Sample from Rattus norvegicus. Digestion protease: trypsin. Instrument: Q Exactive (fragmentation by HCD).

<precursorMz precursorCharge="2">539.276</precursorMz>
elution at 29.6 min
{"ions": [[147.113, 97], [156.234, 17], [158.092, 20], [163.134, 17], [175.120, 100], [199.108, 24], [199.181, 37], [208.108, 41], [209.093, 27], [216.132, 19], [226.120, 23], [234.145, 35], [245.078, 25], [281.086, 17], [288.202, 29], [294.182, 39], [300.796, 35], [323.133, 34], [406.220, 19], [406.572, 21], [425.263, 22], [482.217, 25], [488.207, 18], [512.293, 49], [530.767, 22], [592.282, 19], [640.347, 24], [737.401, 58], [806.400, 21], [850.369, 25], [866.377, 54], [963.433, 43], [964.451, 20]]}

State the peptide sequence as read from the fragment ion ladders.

Precursor neutral mass is 1076.537 Da (m/z 539.276, charge state 2+).

With water plus a proton (19.018) as the starting point, the y ladder from the C-terminus reads:
y1 175.120: +156.102 = R
y2 288.202: +113.082 = L/I
y3 425.263: +137.061 = H
y4 512.293: +87.030 = S
y5 640.347: +128.054 = Q
y6 737.401: +97.054 = P
Difference between MH+ and the last y ion: 340.14 = unidentified residues

Sequence with mass gaps: [gap 340.14]PQSHLR. L is written for L/I.

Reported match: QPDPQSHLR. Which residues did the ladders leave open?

The gap of 340.14 is QPD, calculated 340.138.
The peptide's calculated mass is 1076.536 Da.

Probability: 99%
Peak assignments:
| m/z | ion |
|---|---|
| 175.12 | y1 |
| 288.20 | y2 |
| 425.26 | y3 |
| 512.29 | y4 |
| 640.35 | y5 |
| 737.40 | y6 |
| 226.12 | b2 |
| 158.09 | y1-NH3 |
| 208.11 | b2-H2O |
| 209.09 | b2-NH3 |
| 323.13 | b3-H2O |
| 530.77 | precursor-NH3²⁺ |